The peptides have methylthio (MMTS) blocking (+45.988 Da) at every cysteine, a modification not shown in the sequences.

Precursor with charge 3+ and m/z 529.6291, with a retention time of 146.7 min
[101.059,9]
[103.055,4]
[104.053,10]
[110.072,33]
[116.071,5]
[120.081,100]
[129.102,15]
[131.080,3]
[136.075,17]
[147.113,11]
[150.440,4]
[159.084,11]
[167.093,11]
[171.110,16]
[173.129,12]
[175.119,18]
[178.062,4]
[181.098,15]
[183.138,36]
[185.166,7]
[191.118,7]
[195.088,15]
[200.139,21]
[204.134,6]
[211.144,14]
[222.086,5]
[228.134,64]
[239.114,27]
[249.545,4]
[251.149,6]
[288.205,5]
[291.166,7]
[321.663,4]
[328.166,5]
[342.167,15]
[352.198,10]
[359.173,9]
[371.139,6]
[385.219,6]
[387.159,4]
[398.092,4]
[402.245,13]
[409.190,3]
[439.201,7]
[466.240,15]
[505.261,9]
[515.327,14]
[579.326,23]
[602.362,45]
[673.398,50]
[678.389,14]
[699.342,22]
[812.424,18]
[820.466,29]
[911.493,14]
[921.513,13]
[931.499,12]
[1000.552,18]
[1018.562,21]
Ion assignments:
| m/z | ion |
|---|---|
| 175.12 | y1+ |
| 288.21 | y2+ |
| 402.25 | y3+ |
| 515.33 | y4+ |
| 602.36 | y5+ |
| 673.40 | y6+ |
| 820.47 | y7+ |
| 921.51 | y8+ |
| 1018.56 | y9+ |
| 228.13 | b2+ |
| 359.17 | b3+ |
| 385.22 | y3-NH3+ |
| 1000.55 | y9-H2O+ |
| 439.20 | b4-NH3+ |
| 200.14 | a2+ |
| 211.14 | int. PI |
| 104.05 | immonium M |
| 120.08 | immonium F |
ID: INMPIPTFASLNLR, high, 99%
Calculated mass: 1585.8650 Da; Precursor mass error: +0.3 ppm; Intensity explained: 49%; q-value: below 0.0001

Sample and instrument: Taxon: Gallus gallus. Experimental condition: strain: specific-pathogen-free White Leghorn; material: spleen; time: 4 days post-infection. Protease for the digest: trypsin. The instrument used was Q Exactive.